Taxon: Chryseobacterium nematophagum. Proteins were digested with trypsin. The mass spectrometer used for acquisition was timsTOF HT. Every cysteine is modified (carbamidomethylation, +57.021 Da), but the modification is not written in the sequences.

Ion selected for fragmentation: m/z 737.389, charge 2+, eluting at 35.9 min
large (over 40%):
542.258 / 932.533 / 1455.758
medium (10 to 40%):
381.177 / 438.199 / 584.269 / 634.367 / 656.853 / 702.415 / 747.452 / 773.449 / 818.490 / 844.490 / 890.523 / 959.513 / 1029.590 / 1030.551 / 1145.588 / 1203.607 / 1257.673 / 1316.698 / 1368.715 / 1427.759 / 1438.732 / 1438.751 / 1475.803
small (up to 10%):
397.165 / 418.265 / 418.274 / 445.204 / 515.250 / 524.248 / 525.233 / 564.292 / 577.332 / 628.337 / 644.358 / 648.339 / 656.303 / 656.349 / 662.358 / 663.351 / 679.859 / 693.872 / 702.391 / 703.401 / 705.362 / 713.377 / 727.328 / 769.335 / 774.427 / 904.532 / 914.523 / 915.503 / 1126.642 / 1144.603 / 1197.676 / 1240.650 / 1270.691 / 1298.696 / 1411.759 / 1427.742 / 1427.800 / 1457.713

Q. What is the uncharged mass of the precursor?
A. (m/z − 1.00728) × 2 = 1472.763 Da.

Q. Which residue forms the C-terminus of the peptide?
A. K (lysine).

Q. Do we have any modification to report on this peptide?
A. Modifications to report: none.

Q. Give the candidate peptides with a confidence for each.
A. SEINADAAGNITGLK (confidence 99%)

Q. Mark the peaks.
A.
* 418.265 = y4
* 515.250 = b5
* 564.292 = y12-NH3^2
* 693.872 = y14^2
* 702.415 = y7
* 773.449 = y8
* 844.490 = y9
* 959.513 = y10
* 1030.551 = y11
* 1144.603 = y12
* 1240.650 = y13-NH3
* 1257.673 = y13
* 1368.715 = y14-H2O

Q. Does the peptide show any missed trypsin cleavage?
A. Zero.

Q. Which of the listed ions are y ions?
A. y4, y7, y8, y9, y10, y11, y12, y13 and y14.

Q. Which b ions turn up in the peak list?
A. b5.

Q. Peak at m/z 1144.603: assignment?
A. The peak at m/z 1144.603 is y12: the last 12 residues (NADAAGNITGLK), charge 1+.